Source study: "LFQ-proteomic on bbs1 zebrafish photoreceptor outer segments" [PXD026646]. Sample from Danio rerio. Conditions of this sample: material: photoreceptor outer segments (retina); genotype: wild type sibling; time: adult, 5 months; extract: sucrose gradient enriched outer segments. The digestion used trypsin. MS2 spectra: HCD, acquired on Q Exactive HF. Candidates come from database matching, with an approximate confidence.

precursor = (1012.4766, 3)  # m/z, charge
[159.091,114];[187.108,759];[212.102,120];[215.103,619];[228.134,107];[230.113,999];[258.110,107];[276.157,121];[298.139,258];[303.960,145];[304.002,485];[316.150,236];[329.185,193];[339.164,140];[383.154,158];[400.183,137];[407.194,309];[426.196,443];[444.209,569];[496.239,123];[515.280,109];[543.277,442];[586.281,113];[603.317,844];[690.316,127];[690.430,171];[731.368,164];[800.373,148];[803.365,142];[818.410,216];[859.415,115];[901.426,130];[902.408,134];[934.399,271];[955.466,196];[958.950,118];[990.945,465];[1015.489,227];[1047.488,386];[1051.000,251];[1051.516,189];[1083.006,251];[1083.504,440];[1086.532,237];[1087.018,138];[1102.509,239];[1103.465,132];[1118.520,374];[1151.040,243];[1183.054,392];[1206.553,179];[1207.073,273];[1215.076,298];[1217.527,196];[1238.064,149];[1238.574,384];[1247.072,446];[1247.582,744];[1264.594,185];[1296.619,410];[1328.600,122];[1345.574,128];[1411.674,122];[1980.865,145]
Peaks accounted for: y2 +EK at 276.16, y3 +M at 407.19, y5 +PV at 603.32, y6 +Q at 731.37, y7 +S at 818.41, y8 +H at 955.47, y9 +M[Oxidation] at 1102.51, y10 +D at 1217.53, y11 +Q at 1345.57, y13 2+ +M[Oxidation]I at 803.37, y15 2+ +FD at 934.40, y16 +L at 1980.87, y16 2+ at 990.95, y17 2+ +I at 1047.49, y18 2+ +A at 1083.01, y19 2+ +A at 1118.52, y20 2+ +E at 1183.05, y21 2+ +Q at 1247.07, y22 2+ +V at 1296.62, b2 +DV at 215.10, b3 +T at 316.15, b4 +Q at 444.21, b5 +V at 543.28, b7 +QE at 800.37, y5-NH3 at 586.28, y15-CH4SO 2+ at 902.41, y16-CH4SO 2+ at 958.95, y17-CH4SO 2+ at 1015.49, y18-CH4SO 2+ at 1051.00, y19-CH4SO 2+ at 1086.53, y20-CH4SO 2+ at 1151.04, y21-CH4SO 2+ at 1215.08, y21-H2O 2+ at 1238.06, y21-NH3 2+ at 1238.57, b3-H2O at 298.14, b4-H2O at 426.20, a2 at 187.11, a5 at 515.28, int. TQ-H2O at 212.10, int. QV at 228.13, int. TQ at 230.11, int. QE at 258.11, int. VTQ at 329.19, int. QEAA at 400.18, y18 2+ M+1 at 1083.50, y21 2+ M+1 at 1247.58
Call: DVTQVQEAAILFDM[Oxidation]IQDM[Oxidation]HSQPVMEK (confidence 99%)
Formula: C129H207N33O45S3 | Calculated mass: 3034.4086 Da | Precursor error: -0.2 ppm | Explained intensity: 82% | Protein match: Phosphodiesterase (pde6c, Q6P4P8) | Precursor neutral mass: 3034.408 Da